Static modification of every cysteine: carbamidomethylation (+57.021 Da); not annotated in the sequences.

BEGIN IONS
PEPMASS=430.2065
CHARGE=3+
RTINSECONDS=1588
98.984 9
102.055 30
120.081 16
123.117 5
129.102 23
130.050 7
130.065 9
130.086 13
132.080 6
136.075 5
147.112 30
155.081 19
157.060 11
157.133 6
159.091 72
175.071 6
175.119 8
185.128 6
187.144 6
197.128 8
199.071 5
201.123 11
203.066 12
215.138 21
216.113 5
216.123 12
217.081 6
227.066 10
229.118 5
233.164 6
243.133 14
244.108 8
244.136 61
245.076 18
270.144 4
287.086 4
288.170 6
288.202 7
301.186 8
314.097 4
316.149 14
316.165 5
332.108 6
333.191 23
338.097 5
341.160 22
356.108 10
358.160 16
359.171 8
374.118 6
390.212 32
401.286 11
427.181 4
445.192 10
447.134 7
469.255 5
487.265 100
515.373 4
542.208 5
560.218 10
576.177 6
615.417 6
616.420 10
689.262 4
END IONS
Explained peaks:
147.112 y1 +K
333.191 y2 +W
390.212 y3 +G
487.265 y4 +P
244.136 y4^2+
203.066 b2 +SD
316.149 b3 +I
445.192 b4 +E
560.218 b5 +D
689.262 b6 +E
129.102 y1-H2O
130.086 y1-NH3
316.165 y2-NH3
469.255 y4-H2O
427.181 b4-H2O
542.208 b5-H2O
175.071 a2
155.081 internal-PG
201.123 internal-DI-CO
215.138 internal-IE-CO
216.113 internal-GW-CO
217.081 internal-ED-CO
227.066 internal-ED-H2O
229.118 internal-DI
243.133 internal-IE
244.108 internal-GW
245.076 internal-ED
341.160 internal-PGW
356.108 internal-EDE-H2O
358.160 internal-DIE
374.118 internal-EDE
102.055 imm. E
159.091 imm. W
Top candidate: SDIEDELPGWK
Match confidence: 99%
PTMs: none
Monoisotopic mass: 1287.5983 Da
Explained intensity: 74%
Bonds covered: 9 of 10
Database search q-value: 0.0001
From protein: Corrinoid/iron-sulfur protein large subunit (acsC, F4LVQ0)
Residues: 419-429
Organism: Tepidanaerobacter acetatoxydans
Residues the ladder does not order: S1-D2

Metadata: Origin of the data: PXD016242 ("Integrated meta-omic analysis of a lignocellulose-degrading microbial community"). The protease used was trypsin. MS/MS on Q Exactive, fragmentation by HCD.